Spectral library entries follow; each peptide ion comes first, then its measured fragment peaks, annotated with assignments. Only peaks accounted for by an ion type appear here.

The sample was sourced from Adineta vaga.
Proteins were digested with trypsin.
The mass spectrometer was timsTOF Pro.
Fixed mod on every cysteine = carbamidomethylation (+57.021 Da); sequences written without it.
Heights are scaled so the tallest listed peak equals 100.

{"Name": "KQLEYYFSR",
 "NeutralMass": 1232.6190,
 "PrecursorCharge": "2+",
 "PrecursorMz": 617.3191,
 "msms": [[239.15,3,"b2-H2O"],[293.11,3,"EY internal"],[368.18,3,"y5^2"],[370.24,8,"b3"],[392.20,8,"y3-NH3"],[406.20,4,"LEY internal"],[409.22,11,"y3"],[482.27,6,"b4-NH3"],[544.26,7,"y8-H2O^2"],[553.27,6,"y8^2"],[572.28,29,"y4"],[608.31,5,"p-H2O^2"],[608.81,25,"p-NH3^2"],[609.31,26,"p-NH3^2 13C"],[662.35,8,"b5"],[717.33,3,"y5-H2O"],[735.35,56,"y5"],[825.41,6,"b6"],[847.37,3,"y6-NH3"],[864.39,58,"y6"],[960.45,3,"y7-NH3"],[977.47,100,"y7"],[1087.52,5,"y8-H2O"],[1088.51,13,"y8-NH3"],[1105.53,61,"y8"]]}
Conf.: near certain, 99%

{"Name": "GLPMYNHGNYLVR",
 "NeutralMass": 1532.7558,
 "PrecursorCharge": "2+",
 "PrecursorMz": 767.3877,
 "msms": [[229.10,2,"PM internal"],[268.17,4,"b3"],[371.21,1,"a4"],[387.27,3,"y3"],[392.17,3,"PMY internal"],[399.20,2,"b4"],[429.74,4,"y7^2"],[478.24,2,"y8-NH3^2"],[486.76,4,"y8^2"],[506.21,5,"PMYN internal"],[550.33,3,"y4"],[568.29,16,"y9^2"],[625.29,1,"y10-NH3^2"],[633.81,10,"y10^2"],[664.38,4,"y5"],[673.82,24,"y11-NH3^2"],[682.33,100,"y11^2"],[721.40,29,"y6"],[738.88,2,"y12^2"],[758.38,3,"p-H2O^2"],[758.88,14,"p-NH3^2"],[813.38,3,"b7"],[858.46,22,"y7"],[955.47,3,"y8-NH3"],[972.50,20,"y8"],[1118.54,2,"y9-NH3"],[1135.56,15,"y9"],[1147.51,1,"b10"],[1266.61,2,"y10"],[1267.61,2,"y10 13C"],[1363.66,5,"y11"]]}
Conf.: near certain, 99%

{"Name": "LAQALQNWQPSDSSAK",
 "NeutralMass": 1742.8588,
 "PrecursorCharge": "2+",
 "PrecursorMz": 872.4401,
 "msms": [[313.19,12,"b3"],[356.23,4,"a4"],[384.23,16,"b4"],[387.15,3,"PSDS internal"],[392.21,11,"y4"],[441.24,3,"QALQ internal"],[497.31,26,"b5"],[507.24,3,"y5"],[625.37,9,"b6"],[673.32,8,"y7-H2O"],[691.32,100,"y7"],[722.38,3,"b7-NH3"],[739.41,7,"b7"],[771.37,5,"y14-H2O^2"],[780.38,6,"y14^2"],[801.37,3,"y8-H2O"],[802.37,10,"y8-NH3"],[819.39,21,"y8"],[863.92,10,"p-NH3^2"],[864.43,12,"p-NH3^2 13C"],[908.47,5,"b8-NH3"],[925.49,12,"b8"],[1005.47,13,"y9"],[1053.55,10,"b9"],[1119.51,16,"y10"],[1247.57,12,"y11"],[1248.56,15,"y11 13C"],[1360.65,7,"y12"]]}
Conf.: near certain, 99%

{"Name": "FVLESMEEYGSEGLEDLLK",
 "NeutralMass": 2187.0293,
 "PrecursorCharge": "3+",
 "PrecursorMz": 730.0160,
 "msms": [[219.15,5,"a2"],[260.20,5,"y2"],[261.09,5,"ME internal"],[330.17,13,"LES internal"],[360.23,5,"b3"],[373.28,7,"y3"],[415.18,5,"GLED internal"],[477.16,11,"ESME internal"],[488.31,21,"y4"],[489.27,7,"b4"],[576.30,14,"b5"],[617.35,32,"y5"],[689.34,9,"b6-H2O"],[707.35,22,"b6"],[787.46,100,"y7"],[808.39,5,"a7"],[818.38,6,"b7-H2O"],[836.39,25,"b7"],[898.49,9,"y8-H2O"],[916.50,37,"y8"],[937.44,8,"a8"],[947.42,7,"b8-H2O"],[965.43,25,"b8"],[1003.53,21,"y9"],[1042.53,9,"y10-H2O"],[1060.55,43,"y10"],[1223.61,12,"y11"]]}
Conf.: near certain, 99%